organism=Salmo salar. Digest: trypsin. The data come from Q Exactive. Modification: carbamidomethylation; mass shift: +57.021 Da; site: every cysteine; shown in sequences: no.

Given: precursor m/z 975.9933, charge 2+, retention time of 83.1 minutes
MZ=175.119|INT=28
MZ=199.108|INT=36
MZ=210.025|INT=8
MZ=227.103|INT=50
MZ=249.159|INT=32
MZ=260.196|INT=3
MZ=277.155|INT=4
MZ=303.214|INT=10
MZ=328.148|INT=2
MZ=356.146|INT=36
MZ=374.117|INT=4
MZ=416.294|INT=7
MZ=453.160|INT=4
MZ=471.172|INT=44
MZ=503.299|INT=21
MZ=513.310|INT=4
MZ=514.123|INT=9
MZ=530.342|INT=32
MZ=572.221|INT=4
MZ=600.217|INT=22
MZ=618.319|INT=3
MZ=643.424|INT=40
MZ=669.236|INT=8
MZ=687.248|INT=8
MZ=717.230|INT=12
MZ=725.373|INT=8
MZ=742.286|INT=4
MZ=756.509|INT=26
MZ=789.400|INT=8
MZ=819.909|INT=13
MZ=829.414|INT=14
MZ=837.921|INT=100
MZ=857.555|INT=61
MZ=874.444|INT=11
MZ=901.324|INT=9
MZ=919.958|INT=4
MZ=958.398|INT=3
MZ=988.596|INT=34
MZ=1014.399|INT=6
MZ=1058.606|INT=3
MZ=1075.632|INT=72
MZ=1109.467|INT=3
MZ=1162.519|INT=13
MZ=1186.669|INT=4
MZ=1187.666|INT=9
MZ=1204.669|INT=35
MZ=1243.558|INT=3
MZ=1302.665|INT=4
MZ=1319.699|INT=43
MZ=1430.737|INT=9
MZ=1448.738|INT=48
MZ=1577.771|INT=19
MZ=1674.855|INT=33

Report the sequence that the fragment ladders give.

The uncharged mass of the precursor at m/z 975.9933 (2+) is 1949.972 Da.

Reading from the C-terminal end, the y series starts at water plus a proton (19.018):
y1 175.119: +156.101 = R
y2 303.214: +128.095 = K
y3 416.294: +113.080 = L/I
y4 530.342: +114.048 = N
y5 643.424: +113.082 = L/I
y6 756.509: +113.085 = L/I
y7 857.555: +101.046 = T
y8 988.596: +131.041 = M
y9 1075.632: +87.036 = S
y10 1204.669: +129.037 = E
y11 1319.699: +115.030 = D
y12 1448.738: +129.039 = E
y13 1577.771: +129.033 = E
Gap between the last y ion and the whole peptide (MH+): 373.21 = residues not identified by this step

Together the steps give {373.21}EEDESMTLLNLKR, with each open stretch written as its mass. L stands for leucine or isoleucine, which have the same mass.

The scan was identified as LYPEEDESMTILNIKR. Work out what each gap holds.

Gap 373.21 -> LYP (373.200)
The whole peptide comes to 1949.977 Da, against 1949.972 measured.

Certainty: 0.99
Annotated peaks: 175.119: y1 | 303.214: y2 | 416.294: y3 | 530.342: y4 | 643.424: y5 | 756.509: y6 | 857.555: y7 | 988.596: y8 | 1075.632: y9 | 1204.669: y10 | 1319.699: y11 | 1448.738: y12 | 1577.771: y13 | 789.400: y13²⁺ | 837.921: y14²⁺ | 277.155: b2 | 513.310: y4-NH3 | 1058.606: y9-NH3 | 1186.669: y10-H2O | 1302.665: y11-NH3 | 1430.737: y12-H2O | 829.414: y14-NH3²⁺ | 249.159: a2 | 199.108: internal-PE-CO | 227.103: internal-PE | 356.146: internal-PEE | 374.117: internal-EED | 471.172: internal-PEED | 600.217: internal-PEEDE | 687.248: internal-PEEDES